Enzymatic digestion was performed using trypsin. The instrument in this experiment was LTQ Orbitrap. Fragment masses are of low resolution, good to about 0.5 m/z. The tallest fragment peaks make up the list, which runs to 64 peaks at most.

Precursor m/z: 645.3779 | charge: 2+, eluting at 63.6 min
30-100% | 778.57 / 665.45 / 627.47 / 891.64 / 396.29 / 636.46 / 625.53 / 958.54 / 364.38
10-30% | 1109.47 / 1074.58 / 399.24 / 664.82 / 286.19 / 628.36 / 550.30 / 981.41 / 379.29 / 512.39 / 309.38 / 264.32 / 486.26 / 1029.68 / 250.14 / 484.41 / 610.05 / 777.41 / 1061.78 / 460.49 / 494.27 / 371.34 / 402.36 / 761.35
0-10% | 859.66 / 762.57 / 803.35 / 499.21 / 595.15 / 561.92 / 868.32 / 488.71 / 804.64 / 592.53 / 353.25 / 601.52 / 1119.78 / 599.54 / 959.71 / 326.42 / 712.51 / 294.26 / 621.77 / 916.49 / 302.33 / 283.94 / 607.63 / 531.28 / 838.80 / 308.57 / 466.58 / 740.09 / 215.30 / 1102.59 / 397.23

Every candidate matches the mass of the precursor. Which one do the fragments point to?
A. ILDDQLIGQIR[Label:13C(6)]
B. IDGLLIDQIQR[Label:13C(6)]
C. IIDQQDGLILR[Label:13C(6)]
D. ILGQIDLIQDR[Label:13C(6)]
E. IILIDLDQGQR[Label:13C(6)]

Candidate B. Matched b and y ions: 5 for A, 15 for B, 2 for C, 2 for D and 4 for E.

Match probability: 0.99
Assignments:
b3 286.19
y2 309.38
a4 371.34
b4 399.24
b5-H2O 494.27
b5 512.39
y9(2+) 531.28
y4 550.30
b6-H2O 607.63
b6 625.53
parent-H2O(2+) 636.46
y5 665.45
a7 712.51
y6 778.57
y7 891.64
y9 1061.78